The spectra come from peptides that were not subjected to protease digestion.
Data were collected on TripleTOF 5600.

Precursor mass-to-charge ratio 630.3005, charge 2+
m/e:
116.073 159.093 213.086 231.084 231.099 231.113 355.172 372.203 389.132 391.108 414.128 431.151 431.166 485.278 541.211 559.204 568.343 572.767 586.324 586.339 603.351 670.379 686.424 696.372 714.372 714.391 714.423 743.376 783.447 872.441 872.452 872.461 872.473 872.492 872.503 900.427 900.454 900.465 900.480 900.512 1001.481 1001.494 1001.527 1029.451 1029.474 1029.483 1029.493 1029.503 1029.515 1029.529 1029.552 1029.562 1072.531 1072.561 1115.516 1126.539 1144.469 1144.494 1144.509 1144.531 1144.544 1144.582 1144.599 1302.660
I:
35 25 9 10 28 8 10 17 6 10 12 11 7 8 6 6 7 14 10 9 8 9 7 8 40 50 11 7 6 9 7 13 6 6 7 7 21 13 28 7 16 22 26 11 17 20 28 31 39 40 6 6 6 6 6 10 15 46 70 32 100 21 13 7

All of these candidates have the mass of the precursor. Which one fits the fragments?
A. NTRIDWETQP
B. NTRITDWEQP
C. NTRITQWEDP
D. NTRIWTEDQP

Choose C, NTRITQWEDP.

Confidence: very strong
Matched peaks:
1144.544 → b(9)
714.391 → b(6)
1029.515 → b(8)
231.099 → y(2)
159.093 → imm. W
372.203 → b(3)
572.767 → b(9)++
900.465 → b(7)
355.172 → b(3)-NH3
586.324 → b(5)
1126.539 → b(9)-H2O
213.086 → y(2)-H2O
485.278 → b(4)
696.372 → b(6)-H2O
872.473 → a(7)